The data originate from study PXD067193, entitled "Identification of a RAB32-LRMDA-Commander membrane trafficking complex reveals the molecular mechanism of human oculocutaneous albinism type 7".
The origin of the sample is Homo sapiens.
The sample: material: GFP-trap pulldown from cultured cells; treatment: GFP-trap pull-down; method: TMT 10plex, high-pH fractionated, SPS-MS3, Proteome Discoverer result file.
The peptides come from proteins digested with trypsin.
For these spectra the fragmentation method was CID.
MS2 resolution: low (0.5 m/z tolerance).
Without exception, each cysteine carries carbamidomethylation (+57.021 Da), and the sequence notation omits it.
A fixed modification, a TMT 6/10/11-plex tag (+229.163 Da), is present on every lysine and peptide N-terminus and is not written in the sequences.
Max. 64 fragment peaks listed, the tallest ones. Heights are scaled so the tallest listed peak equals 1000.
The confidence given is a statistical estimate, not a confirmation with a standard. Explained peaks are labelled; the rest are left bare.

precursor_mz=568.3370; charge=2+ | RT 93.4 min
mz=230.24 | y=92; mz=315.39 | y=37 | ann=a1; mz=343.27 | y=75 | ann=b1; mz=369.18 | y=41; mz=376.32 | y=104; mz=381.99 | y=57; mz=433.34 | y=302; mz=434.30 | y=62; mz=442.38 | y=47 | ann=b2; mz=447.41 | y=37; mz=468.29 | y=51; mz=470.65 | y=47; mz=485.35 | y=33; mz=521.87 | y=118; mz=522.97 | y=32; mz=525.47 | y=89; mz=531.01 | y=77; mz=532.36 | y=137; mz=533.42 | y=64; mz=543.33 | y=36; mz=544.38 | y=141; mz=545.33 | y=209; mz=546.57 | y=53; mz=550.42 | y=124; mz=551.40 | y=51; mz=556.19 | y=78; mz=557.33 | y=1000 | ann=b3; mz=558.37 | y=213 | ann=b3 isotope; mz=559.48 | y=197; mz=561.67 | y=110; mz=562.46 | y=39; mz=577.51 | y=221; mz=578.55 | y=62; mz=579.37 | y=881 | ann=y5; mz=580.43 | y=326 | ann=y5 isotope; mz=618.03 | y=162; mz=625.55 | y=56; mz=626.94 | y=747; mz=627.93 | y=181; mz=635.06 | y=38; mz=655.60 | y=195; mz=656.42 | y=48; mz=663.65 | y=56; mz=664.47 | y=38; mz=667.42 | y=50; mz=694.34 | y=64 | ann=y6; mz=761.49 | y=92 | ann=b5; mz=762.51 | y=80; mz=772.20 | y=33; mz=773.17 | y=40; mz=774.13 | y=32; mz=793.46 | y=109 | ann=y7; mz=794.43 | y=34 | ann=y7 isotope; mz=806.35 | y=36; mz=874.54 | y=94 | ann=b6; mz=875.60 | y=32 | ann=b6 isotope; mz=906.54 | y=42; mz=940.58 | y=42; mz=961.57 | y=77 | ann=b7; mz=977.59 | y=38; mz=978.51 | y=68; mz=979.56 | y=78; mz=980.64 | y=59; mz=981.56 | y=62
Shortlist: {"IVDFGLSR": 0.99}
Elemental formula: C49[13C]4H87N12[15N]O14 | Cleavages seen: 6 of 7 | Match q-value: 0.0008 | From protein: Serine/threonine-protein kinase 17A (STK17A, Q9UEE5) | Taxon: Homo sapiens | Residues whose order the peaks leave open: F4-G5